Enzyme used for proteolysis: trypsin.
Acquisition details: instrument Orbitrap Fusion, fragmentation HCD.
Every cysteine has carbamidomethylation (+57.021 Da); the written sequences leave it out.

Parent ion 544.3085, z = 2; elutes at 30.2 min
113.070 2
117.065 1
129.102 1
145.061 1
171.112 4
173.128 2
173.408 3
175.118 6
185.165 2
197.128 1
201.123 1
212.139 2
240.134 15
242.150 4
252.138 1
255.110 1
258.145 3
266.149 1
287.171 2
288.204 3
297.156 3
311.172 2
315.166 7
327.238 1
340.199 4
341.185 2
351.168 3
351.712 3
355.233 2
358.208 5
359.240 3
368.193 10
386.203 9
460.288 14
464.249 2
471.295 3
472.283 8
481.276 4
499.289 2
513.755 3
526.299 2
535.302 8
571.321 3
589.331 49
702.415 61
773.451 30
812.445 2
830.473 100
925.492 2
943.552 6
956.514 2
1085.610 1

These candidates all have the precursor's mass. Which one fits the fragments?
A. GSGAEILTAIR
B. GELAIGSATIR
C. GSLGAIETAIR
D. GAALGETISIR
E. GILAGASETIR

Best fit: C
Matched b and y ions per candidate: 7 for A, 3 for B, 16 for C, 2 for D and 4 for E.

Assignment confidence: firm
Labelled peaks: 830.473 is y8 | 702.415 is y6 | 589.331 is y5 | 773.451 is y7 | 240.134 is b3-H2O | 460.288 is y4 | 368.193 is b5-H2O | 386.203 is b5 | 535.302 is precursor-H2O^2 | 472.283 is y9^2 | 315.166 is b4 | 175.118 is y1 | 943.552 is y9 | 358.208 is a5 | 171.112 is int LG | 242.150 is int LGA | 481.276 is b6-H2O | 359.240 is y3 | 471.295 is a6 | 351.712 is y6^2 | 297.156 is b4-H2O | 288.204 is y2 | 571.321 is y5-H2O | 258.145 is b3 | 499.289 is b6 | 173.128 is int SL-CO | 355.233 is int LGAI | 287.171 is a4 | 145.061 is b2 | 201.123 is int SL | 117.065 is a2